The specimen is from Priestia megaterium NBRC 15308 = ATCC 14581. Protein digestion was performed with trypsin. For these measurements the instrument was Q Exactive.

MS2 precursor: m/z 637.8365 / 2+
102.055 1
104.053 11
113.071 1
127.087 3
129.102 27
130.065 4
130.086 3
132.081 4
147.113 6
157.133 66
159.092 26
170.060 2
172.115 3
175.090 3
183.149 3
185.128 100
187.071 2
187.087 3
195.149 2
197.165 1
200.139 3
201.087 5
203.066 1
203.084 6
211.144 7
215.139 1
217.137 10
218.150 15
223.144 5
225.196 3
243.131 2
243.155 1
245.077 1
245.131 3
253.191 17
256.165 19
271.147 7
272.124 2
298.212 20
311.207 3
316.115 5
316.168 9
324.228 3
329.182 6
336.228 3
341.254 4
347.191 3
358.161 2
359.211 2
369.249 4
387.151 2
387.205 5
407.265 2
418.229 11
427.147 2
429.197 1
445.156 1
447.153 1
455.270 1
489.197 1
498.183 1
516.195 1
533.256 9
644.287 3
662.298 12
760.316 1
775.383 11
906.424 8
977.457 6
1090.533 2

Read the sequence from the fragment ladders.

Precursor m/z 637.8365 at 2+ works out to 1273.658 Da neutral mass.

y ions read from the C-terminal end; the starting point is water plus a proton (19.018):
y1 147.113: +128.095 = K
y2 218.150: +71.037 = A
y3 347.191: +129.041 = E
y4 418.229: +71.038 = A
y5 533.256: +115.027 = D
y6 662.298: +129.042 = E
y7 775.383: +113.085 = L/I
y8 906.424: +131.041 = M
y9 977.457: +71.033 = A
y10 1090.533: +113.076 = L/I
Last y ion to MH+: 184.13 = a mass that would fit A + L/I

b series, N-terminal residue first, counted from a proton (1.007):
b2 185.128: +184.121 = a mass that would fit A + L/I
b3 298.212: +113.084 = L/I
b4 369.249: +71.037 = A

So far the sequence reads [gap 184.121]LAMLEDAEAK, with masses in place of the unread parts. L is written for L/I.

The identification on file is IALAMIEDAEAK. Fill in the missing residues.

The gap of 184.121 is IA, calculated 184.121.
The peptide's calculated mass is 1273.659 Da.

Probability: 0.99
Peak annotations:
- 147.113: y1
- 218.150: y2
- 347.191: y3
- 418.229: y4
- 533.256: y5
- 662.298: y6
- 775.383: y7
- 906.424: y8
- 977.457: y9
- 1090.533: y10
- 185.128: b2
- 298.212: b3
- 369.249: b4
- 129.102: y1-H2O
- 130.086: y1-NH3
- 200.139: y2-H2O
- 329.182: y3-H2O
- 644.287: y6-H2O
- 157.133: a2
- 341.254: a4
- 175.090: internal AM-CO
- 187.071: internal DA
- 201.087: internal AE
- 203.084: internal AM
- 217.137: internal MI-CO
- 245.077: internal ED
- 245.131: internal MI
- 256.165: internal ALA
- 272.124: internal AEA
- 316.115: internal EDA
- 316.168: internal LAM
- 358.161: internal IED
- 387.151: internal DAEA
- 387.205: internal ALAM
- 429.197: internal IEDA
- 445.156: internal EDAE
- 489.197: internal MIED
- 102.055: imm E
- 104.053: imm M